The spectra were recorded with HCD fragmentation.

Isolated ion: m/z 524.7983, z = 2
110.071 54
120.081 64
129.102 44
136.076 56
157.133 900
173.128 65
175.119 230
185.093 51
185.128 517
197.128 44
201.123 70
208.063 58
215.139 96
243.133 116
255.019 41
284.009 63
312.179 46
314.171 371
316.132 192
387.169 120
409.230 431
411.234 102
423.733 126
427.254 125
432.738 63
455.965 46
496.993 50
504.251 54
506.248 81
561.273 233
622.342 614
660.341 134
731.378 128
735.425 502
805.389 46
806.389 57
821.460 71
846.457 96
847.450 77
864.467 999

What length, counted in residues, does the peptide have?
Residues: 9.

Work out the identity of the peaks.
{"175.12": "y1", "312.18": "y2", "409.23": "y3", "622.34": "y5", "735.43": "y6", "864.47": "y7", "432.74": "y7^2", "185.13": "b2", "314.17": "b3", "427.25": "b4", "506.25": "y4-17", "846.46": "y7-18", "423.73": "y7-18^2", "157.13": "a2", "215.14": "int IE-28", "243.13": "int IE", "110.07": "imm(H)"}

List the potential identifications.
AIELVNPHR
Estimated probability: 99%

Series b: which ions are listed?
b2, b3 and b4.